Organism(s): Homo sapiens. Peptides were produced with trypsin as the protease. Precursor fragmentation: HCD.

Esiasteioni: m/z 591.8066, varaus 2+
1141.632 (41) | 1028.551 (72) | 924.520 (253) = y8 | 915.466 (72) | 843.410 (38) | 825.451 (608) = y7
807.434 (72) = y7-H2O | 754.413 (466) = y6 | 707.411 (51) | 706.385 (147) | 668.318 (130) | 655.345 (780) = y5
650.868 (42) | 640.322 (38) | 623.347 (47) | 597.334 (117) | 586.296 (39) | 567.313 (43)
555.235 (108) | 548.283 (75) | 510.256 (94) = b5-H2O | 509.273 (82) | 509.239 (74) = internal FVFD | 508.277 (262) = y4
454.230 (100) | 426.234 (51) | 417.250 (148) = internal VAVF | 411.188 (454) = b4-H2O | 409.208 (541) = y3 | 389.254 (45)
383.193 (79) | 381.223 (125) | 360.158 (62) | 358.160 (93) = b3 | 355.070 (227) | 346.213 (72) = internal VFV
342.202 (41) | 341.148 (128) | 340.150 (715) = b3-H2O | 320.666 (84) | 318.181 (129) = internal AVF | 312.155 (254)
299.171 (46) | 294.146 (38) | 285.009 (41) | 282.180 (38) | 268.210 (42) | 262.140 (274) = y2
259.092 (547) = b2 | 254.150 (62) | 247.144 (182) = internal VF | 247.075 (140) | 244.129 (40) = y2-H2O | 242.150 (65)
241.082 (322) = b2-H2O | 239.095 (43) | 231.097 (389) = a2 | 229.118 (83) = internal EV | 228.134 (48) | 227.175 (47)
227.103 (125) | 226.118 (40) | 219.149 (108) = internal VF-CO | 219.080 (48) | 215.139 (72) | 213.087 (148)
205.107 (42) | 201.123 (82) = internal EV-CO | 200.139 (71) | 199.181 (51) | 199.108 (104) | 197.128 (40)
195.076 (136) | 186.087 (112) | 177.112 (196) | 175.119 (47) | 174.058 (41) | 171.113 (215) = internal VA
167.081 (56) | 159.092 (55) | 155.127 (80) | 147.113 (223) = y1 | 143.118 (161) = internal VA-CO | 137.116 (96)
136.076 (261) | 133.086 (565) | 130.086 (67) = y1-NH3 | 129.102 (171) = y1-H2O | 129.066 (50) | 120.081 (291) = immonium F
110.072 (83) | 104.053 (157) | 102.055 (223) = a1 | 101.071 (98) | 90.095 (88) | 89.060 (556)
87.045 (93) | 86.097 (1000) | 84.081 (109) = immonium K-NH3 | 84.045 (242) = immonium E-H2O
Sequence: Q[Deamidated]EVAVFVFDK, probability 99%
Modified residues: deamidation on Q1
Formula: C56H83N11O17
Theoretical neutral mass: 1181.5968 Da
Error: +1.5 ppm
Intensity explained: 53%
From protein: SCY1-like protein 2 (SCYL2, Q6P3W7)
Species: Homo sapiens
Residues whose order the peaks leave open: Q1-E2